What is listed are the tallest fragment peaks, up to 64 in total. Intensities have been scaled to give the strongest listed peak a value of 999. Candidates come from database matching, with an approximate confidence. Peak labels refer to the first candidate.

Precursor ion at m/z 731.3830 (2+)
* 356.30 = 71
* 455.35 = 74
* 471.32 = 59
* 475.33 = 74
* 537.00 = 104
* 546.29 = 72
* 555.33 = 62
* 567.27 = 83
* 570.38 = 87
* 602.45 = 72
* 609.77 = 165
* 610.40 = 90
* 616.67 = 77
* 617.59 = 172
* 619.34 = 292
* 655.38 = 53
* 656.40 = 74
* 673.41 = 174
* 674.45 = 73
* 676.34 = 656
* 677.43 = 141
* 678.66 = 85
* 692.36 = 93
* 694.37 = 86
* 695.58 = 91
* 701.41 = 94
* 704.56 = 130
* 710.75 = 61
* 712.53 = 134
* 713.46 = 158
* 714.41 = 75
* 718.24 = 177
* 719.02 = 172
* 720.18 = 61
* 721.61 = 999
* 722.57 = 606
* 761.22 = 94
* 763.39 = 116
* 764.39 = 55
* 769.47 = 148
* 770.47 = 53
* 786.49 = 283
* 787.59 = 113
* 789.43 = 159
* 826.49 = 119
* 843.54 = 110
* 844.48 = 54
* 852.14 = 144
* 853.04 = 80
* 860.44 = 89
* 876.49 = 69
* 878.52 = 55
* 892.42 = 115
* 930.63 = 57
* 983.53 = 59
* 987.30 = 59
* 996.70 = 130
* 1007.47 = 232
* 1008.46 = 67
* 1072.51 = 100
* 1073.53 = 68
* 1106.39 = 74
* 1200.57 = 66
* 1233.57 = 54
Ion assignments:
m/z 619.34: y5
m/z 676.34: y6 +G
m/z 789.43: y7 +I
m/z 860.44: y8 +A
m/z 1007.47: y9 +F
m/z 356.30: b3 +NLQ
m/z 455.35: b4 +V
m/z 602.45: b5 +F
m/z 673.41: b6 +A
m/z 786.49: b7 +I
m/z 843.54: b8 +G
m/z 655.38: b6-18
m/z 656.40: b6-17
m/z 769.47: b7-17
m/z 826.49: b8-17
m/z 1200.57: a11
m/z 677.43: y6 isotope
m/z 770.47: b7-17 isotope
m/z 787.59: b7 isotope
m/z 844.48: b8 isotope
m/z 1008.46: y9 isotope
Suggested sequence: NLQVFAIGPQC[Carbamidomethyl]SK
Confidence in the match: 0.99
Other contenders: none close
Modified residues: carbamidomethylation on C11; Monoisotopic mass: 1460.7446 Da; Mass error: +4.7 ppm; Explained intensity: 36%; Bonds covered: 6 of 12; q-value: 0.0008; Measured neutral mass: 1460.751 Da; Specificity: one end was not made by the enzyme; Order taken from the database: N1-Q3, P9-K13

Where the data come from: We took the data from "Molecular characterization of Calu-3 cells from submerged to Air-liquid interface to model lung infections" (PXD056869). Sample organism: Homo sapiens. Calu-3 lung epithelial cells were grown submerged (non-polarized) or at air-liquid interface (polarized) and profiled by label-free proteomics. The study asks which pathways differ between the two culture conditions and how polarization affects SARS-CoV-2 susceptibility. Conditions of this sample: strain: Calu-3; material: lung epithelial cells. The sample was digested using trypsin. Acquisition: CID on LTQ Orbitrap Velos. Fragment masses are of low resolution, good to about 0.5 m/z.